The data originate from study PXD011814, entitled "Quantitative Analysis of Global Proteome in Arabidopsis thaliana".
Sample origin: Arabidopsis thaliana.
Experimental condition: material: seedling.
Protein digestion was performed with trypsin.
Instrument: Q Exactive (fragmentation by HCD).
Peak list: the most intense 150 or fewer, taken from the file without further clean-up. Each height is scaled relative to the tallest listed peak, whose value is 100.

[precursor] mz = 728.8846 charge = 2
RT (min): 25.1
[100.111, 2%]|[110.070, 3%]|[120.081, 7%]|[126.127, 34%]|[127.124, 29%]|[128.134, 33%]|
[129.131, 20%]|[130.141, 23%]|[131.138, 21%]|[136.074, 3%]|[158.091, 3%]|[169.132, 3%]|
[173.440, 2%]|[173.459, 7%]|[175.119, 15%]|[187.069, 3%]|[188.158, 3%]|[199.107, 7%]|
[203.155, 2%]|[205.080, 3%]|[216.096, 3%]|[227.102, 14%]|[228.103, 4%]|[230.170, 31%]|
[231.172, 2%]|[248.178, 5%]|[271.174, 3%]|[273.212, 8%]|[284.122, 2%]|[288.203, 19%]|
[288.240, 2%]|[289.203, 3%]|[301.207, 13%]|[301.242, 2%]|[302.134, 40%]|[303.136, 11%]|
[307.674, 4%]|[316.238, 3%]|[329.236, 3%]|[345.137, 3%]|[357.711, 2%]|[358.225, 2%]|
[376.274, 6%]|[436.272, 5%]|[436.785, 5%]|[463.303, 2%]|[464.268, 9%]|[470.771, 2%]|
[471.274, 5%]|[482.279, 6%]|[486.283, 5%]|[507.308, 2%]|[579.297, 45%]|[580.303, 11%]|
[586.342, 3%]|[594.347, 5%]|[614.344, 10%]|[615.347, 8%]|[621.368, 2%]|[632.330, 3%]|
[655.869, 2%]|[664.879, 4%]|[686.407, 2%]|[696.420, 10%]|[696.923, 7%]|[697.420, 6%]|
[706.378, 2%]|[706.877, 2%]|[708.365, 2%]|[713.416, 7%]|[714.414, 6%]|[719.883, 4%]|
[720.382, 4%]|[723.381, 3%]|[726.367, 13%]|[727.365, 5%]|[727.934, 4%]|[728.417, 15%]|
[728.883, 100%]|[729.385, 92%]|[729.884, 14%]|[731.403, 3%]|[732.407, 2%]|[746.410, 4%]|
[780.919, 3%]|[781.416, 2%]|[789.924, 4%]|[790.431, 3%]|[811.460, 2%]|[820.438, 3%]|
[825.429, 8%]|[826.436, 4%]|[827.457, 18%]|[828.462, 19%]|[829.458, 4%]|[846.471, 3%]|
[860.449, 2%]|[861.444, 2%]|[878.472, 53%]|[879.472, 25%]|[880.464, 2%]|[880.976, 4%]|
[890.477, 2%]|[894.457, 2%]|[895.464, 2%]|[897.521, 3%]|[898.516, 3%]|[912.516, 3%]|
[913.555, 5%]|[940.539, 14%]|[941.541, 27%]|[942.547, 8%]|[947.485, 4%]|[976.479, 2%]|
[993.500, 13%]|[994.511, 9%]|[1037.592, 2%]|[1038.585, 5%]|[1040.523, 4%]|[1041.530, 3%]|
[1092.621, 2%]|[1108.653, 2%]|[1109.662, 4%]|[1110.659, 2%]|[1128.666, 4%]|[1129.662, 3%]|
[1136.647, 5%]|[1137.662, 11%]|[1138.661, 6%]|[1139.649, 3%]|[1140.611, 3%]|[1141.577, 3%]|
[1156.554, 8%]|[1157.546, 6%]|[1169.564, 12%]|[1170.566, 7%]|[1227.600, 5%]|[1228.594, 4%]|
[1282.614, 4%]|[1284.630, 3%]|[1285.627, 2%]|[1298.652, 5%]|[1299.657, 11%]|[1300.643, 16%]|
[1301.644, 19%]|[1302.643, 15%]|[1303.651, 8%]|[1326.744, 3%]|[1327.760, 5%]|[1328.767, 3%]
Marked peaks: y1 175.12, y2 288.20, y5 632.33, y6 731.40, y7 878.47, y8 993.50, y9 1156.55, b1 301.21, b2 464.27, b3 579.30, b4 726.37, b5 825.43, b7 1040.52, b8 1169.56, y1-NH3 158.09, y2-NH3 271.17, y8-NH3 976.48, b6-H2O 894.46, a1 273.21, a2 436.27, a8 1141.58, prec-H2O++ 719.88, prec++ 728.88, int SQE 345.14, imm. F 120.08, imm. Y 136.07, tag ion 230.17, tag reporter 126.13, tag reporter 127.12, tag reporter 128.13, tag reporter 129.13, tag reporter 130.14, tag reporter 131.14, tag ion iso1 231.17, y2 iso1 289.20, b3 iso1 580.30, prec-H2O++ iso1 720.38, b4 iso1 727.37, prec++ iso1 729.39, prec++ iso2 729.88, y6 iso1 732.41, b5 iso1 826.44, y7 iso1 879.47, b6-H2O iso1 895.46, y8 iso1 994.51, b7 iso1 1041.53, b8 iso1 1170.57
Candidate sequences:
1. [+229.1629]-AYDFVSQEIR (high)
Molecular formula: C63[13C]4H102N15[15N]O20; Precursor error: -1.0 ppm; Intensity explained: 56%; Cleavages seen: 8 of 9; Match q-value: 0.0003; Protein match: Photosystem II D2 protein (psbD, P56761); Position in protein: 296-305; Protein's organism: Arabidopsis thaliana; Neutral mass: 1455.755 Da; Residues the ladder does not order: S6-Q7